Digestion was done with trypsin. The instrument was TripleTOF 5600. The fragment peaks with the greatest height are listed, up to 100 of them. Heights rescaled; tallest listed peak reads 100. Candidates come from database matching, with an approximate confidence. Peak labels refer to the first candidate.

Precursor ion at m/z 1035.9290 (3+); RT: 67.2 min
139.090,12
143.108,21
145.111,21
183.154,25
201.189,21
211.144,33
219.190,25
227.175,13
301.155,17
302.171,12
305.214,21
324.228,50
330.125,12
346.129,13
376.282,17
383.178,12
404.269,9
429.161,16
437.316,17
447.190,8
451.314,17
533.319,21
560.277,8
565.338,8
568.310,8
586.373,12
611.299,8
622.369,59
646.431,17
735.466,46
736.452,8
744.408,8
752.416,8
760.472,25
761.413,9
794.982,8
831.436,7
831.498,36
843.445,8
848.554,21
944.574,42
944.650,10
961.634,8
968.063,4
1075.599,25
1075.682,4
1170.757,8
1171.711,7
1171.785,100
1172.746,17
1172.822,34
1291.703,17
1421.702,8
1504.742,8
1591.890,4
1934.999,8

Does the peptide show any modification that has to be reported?
Yes, the following: an iTRAQ 8-plex tag on the N-terminus and an iTRAQ 8-plex tag on K23.

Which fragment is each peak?
internal TIS (302.171) | whole tag (305.214) | internal PIL (324.228) | a1 (376.282) | y1 (451.314) | b2 (533.319) | y4 (735.466) | y11^2 (736.452) | b5 (831.498) | y5 (848.554) | b6 (944.574) | y6 (961.634) | b7 (1075.599) | y8 (1171.785) | b9 (1291.703) | b11-17 (1504.742) | b15 (1934.999)

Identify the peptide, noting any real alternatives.
[+304.2054]-VELNALMTDETISNVPILILGNK[+304.2054] (high, 99%)